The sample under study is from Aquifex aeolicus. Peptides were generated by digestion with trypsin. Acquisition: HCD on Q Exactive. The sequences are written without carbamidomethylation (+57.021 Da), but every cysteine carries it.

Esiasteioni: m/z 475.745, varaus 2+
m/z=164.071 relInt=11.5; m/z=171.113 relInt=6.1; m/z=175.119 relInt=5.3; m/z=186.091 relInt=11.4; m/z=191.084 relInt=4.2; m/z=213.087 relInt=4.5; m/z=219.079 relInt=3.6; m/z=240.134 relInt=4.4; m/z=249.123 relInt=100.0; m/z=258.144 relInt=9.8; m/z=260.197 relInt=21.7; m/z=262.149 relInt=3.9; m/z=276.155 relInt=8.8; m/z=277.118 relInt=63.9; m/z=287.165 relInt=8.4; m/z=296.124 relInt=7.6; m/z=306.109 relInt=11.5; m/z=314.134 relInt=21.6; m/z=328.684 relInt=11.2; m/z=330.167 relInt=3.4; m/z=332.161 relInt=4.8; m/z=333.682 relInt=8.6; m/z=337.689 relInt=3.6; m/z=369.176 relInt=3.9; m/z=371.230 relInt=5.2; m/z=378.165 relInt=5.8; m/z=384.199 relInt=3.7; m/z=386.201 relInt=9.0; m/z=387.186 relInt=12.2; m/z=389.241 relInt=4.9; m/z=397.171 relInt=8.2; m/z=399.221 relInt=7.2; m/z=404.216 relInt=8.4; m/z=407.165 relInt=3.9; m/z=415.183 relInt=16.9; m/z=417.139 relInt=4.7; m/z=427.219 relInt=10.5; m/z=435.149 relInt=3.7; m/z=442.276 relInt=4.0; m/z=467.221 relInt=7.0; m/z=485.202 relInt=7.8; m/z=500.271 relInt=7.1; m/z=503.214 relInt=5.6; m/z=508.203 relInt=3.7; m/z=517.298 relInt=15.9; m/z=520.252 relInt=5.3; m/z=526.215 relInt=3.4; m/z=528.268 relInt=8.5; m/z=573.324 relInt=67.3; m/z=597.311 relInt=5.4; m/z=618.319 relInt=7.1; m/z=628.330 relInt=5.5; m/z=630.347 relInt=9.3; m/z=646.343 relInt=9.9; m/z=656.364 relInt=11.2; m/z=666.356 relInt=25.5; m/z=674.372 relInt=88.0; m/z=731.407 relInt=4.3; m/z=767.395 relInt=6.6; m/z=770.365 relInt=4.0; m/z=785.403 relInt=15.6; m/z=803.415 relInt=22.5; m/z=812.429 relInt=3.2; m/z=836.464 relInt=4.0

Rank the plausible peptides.
FETPSEIK
Certainty: secure

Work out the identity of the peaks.
249.123  a(2)
674.372  y(6)
573.324  y(5)
277.118  b(2)
803.415  y(7)
260.197  y(2)
314.134  int PSE
415.183  int ETPS
785.403  y(7)-H2O
328.684  y(6)-H2O(2+)
656.364  y(6)-H2O
427.219  int PSEI
287.165  y(5)(2+)
296.124  int PSE-H2O
378.165  b(3)
371.230  y(3)-H2O
389.241  y(3)
337.689  y(6)(2+)
330.167  int SEI

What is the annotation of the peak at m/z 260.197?
That peak, m/z 260.197, is y(2): the last 2 residues (IK), charge 1+.

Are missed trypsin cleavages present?
Missed cleavages: none.

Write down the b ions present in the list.
b2 and b3.

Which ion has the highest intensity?
m/z 249.123, ion a(2), the first 2 residues (FE), charge 1+, minus CO.